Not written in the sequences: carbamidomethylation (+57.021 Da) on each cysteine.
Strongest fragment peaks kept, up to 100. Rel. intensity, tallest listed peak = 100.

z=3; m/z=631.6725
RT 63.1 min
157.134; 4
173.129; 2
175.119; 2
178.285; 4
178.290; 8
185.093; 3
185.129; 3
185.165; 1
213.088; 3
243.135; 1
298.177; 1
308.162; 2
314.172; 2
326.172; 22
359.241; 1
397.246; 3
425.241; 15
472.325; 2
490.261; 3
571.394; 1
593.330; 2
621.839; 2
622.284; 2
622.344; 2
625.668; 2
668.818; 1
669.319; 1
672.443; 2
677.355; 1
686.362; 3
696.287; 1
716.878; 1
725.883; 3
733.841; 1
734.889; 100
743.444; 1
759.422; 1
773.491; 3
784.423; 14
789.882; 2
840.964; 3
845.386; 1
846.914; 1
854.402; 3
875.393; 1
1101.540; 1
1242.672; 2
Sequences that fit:
#1 DPLVPEEN[-17.0265]DKTTVIALR | favoured, 70%
#2 none of these | outside chance, 30%
Precursor neutral mass: 1891.996 Da
Identified fragments:
175.119,y1
359.241,y3
472.325,y4
571.394,y5
672.443,y6
773.491,y7
1242.672,y11
621.839,y11++
686.362,y12++
734.889,y13++
784.423,y14++
840.964,y15++
593.330,y16+++
213.088,b2
326.172,b3
425.241,b4
677.355,y12-H2O++
725.883,y13-H2O++
308.162,b3-H2O
185.093,a2
298.177,a3
397.246,a4
625.668,parent-H2O+++
157.134,IA-CO internal
185.129,IA internal
696.287,PEEN[-17.0265]DK internal
622.344,y11++ M+1

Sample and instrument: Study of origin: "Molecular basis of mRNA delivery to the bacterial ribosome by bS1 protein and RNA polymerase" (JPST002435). Species sampled: Escherichia coli. Whole-cell cross-linking of E. coli, RpoB pull-down, digestion, peptide size-exclusion chromatography fractionation; LC-MS/MS on Orbitrap Fusion Lumos. The proteins had been digested by trypsin. Note that the data were acquired on Orbitrap Fusion Lumos with HCD fragmentation.